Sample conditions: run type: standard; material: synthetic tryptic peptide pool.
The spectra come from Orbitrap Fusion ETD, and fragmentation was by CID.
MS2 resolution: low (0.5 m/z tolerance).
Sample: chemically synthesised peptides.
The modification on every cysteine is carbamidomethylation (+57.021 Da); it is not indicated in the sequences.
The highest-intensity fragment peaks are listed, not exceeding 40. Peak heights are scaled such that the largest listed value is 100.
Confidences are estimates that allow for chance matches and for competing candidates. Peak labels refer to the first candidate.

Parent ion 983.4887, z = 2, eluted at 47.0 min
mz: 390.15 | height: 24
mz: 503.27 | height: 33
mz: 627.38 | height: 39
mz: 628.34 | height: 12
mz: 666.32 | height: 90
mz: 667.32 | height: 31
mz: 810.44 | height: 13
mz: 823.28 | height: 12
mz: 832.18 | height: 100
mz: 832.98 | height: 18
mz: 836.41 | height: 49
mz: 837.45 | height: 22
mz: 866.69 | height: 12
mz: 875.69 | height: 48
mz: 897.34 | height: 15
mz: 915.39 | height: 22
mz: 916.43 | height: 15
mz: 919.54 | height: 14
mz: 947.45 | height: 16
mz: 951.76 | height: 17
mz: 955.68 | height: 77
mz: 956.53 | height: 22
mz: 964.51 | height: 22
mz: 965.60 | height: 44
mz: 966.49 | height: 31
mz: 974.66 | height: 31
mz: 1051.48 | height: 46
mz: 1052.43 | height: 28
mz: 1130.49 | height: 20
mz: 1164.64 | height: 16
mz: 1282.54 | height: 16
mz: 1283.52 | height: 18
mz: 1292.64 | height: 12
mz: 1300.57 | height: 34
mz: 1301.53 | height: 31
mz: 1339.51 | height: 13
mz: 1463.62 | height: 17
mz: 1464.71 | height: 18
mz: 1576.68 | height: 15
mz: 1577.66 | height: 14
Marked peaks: y3 at 390.15; y4 at 503.27; y5 at 666.32; y5 iso1 at 667.32; y14 2+ at 832.18; y7 at 836.41; y7 iso1 at 837.45; b8-H2O at 897.34; b8 at 915.39; b8 iso1 at 916.43; y8-NH3 at 947.45; y8 at 964.51; parent-H2O 2+ at 974.66; y9 at 1051.48; y9 iso1 at 1052.43; b10 at 1130.49; y10 at 1164.64; b12-H2O at 1282.54; b12-NH3 at 1283.52; y11 at 1292.64; b12 at 1300.57; b12 iso1 at 1301.53; b13 at 1463.62; b13 iso1 at 1464.71; b14 at 1576.68; b14 iso1 at 1577.66
Best match: SDTPLCQLSQGIYLTNR (0.99)
PTMs: only the fixed ones; Chemical formula: C83H136N24O29S; Monoisotopic mass: 1964.9626 Da; Error: +0.1 ppm; Matched intensity: 67%; Bonds covered: 9 of 16; Termini: one end was not made by the enzyme; Order not fixed by the main ion series: S1-T3, P4-C6, G11-I12, T15-R17